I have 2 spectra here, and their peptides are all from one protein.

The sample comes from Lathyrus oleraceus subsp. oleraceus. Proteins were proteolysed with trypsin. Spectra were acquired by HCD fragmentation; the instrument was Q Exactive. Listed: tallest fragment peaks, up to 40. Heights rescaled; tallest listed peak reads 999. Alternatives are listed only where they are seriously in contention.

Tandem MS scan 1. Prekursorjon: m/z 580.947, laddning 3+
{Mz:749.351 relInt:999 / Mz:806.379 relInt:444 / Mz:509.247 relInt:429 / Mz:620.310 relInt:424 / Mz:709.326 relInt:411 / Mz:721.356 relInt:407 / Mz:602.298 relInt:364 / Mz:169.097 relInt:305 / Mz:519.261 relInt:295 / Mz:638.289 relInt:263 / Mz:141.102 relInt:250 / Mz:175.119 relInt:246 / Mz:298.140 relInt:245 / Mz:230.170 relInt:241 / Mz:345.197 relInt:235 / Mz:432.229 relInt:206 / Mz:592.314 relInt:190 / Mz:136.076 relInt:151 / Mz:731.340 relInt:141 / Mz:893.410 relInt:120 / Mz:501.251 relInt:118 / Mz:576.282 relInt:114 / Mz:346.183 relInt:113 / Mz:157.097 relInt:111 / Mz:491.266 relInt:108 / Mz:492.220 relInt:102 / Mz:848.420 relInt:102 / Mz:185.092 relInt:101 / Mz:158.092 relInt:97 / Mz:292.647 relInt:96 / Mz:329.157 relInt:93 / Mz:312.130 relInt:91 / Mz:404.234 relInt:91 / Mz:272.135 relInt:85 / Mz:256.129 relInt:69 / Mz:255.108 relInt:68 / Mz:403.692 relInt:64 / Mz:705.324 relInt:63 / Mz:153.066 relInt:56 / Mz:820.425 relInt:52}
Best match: (tmt)-DSSTEVSPAEYGNR, probability 0.99
Matched peaks:
- immonium Y, 136.076
- int PA-CO, 141.102
- int SP-CO, 157.097
- y1-NH3, 158.092
- int PA, 169.097
- y1, 175.119
- int SP, 185.092
- intact tag, 230.170
- int SPA, 256.129
- y2-NH3, 272.135
- int PAE, 298.140
- y3-NH3, 329.157
- b1, 345.197
- y3, 346.183
- y7 2+, 403.692
- a2, 404.234
- b2, 432.229
- a3, 491.266
- y4-NH3, 492.220
- b3-H2O, 501.251
- y4, 509.247
- b3, 519.261
- a4, 592.314
- b4-H2O, 602.298
- b4, 620.310
- y5, 638.289
- y6, 709.326
- a5, 721.356
- b5-H2O, 731.340
- b5, 749.351
- y7, 806.379
- a6, 820.425
- b6, 848.420
- y8, 893.410

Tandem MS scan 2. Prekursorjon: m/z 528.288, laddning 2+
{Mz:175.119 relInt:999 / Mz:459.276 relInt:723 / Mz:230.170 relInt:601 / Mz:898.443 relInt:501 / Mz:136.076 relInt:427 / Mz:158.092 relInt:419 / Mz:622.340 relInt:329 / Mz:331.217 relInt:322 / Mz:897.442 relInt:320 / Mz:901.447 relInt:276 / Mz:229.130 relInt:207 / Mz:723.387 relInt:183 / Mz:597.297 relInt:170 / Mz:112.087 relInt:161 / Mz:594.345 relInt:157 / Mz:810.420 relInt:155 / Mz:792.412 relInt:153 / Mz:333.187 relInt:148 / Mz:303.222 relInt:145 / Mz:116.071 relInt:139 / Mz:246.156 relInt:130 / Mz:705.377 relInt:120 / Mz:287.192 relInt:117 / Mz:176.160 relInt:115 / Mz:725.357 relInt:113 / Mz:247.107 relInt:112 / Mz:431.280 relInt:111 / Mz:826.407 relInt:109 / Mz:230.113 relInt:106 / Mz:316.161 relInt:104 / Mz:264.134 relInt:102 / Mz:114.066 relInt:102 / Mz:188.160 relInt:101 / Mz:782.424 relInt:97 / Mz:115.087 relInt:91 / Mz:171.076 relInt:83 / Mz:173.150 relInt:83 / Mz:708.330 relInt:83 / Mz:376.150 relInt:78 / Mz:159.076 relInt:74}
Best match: (tmt)-TQYTSAR, probability 0.99
Matched peaks:
- immonium R-NH3, 112.087
- immonium Y, 136.076
- y1-NH3, 158.092
- int SA, 159.076
- y1, 175.119
- y2-NH3, 229.130
- intact tag, 230.170
- y2, 246.156
- a1, 303.222
- y3-NH3, 316.161
- b1, 331.217
- y3, 333.187
- a2, 431.280
- b2, 459.276
- a3, 594.345
- y5, 597.297
- b3, 622.340
- b4-H2O, 705.377
- y6-NH3, 708.330
- b4, 723.387
- y6, 725.357
- a5, 782.424
- b5-H2O, 792.412
- b5, 810.420

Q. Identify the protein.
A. Low-temperature-induced 65 kDa protein (KIW84_012911, A0A9D5BIT4, Pisum sativum).

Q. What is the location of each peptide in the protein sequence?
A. TQYTSAR (534-540), DSSTEVSPAEYGNR (856-869).

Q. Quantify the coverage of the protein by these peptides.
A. Together they cover 21 out of 1036 residues (2%).